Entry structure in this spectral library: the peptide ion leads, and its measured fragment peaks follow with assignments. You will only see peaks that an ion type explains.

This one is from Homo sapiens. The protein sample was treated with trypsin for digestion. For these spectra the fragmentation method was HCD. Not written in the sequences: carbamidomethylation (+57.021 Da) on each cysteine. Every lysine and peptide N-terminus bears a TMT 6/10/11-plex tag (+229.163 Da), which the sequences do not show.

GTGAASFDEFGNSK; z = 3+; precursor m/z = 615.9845
102.055	5	imm. E
120.081	100	imm. F
159.076	2	internal TG
207.113	13	internal SF-CO
217.082	3	internal DE-CO
227.067	2	internal DE-H2O
230.170	33	cleaved tag
235.108	7	internal SF
245.077	7	internal DE
263.103	4	internal FD
287.191	3	b1+
350.135	4	internal SFD
360.244	2	a2+
376.276	11	y1+
388.238	5	b2+
445.261	14	b3+
463.308	11	y2+
488.303	16	a4+
516.298	27	b4+
559.339	9	y3-H2O+
577.352	6	y3+
587.335	21	b5+
634.371	10	y4+
646.374	5	a6+
656.357	10	b6-H2O+
674.367	14	b6+
781.443	2	y5+
936.463	8	b8+
1065.504	2	b9+
Certainty: near certain, 99%